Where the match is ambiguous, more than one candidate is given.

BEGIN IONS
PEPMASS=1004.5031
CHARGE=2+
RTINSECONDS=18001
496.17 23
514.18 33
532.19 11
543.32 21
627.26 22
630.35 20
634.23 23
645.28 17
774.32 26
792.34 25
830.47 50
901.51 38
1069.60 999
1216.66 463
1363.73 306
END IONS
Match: EGETDLFFPAASLSPASLR, probability 90%
Elemental formula: C90H138N22O30; Intensity explained: 98%; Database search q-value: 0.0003; From protein: 3,4-dihydroxy-2-butanone-4-phosphate synthase (LOC112282095, A9SK36); Species: Physcomitrium patens; Residues the ladder does not order: E1-D5, P9-A10, S12-L13, P15-R19
Assigned peaks: 543.32 = y(5), 630.35 = y(6) +S, 830.47 = y(8) +SL, 901.51 = y(9) +A, 1069.60 = y(11) +PA, 1216.66 = y(12) +F, 1363.73 = y(13) +F, 532.19 = b(5), 645.28 = b(6) +L, 792.34 = b(7) +F, 514.18 = b(5)-H2O, 627.26 = b(6)-H2O, 774.32 = b(7)-H2O

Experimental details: Material from Physcomitrium patens was analysed. The protein sample was treated with trypsin for digestion. Spectrometer: LTQ Orbitrap Velos.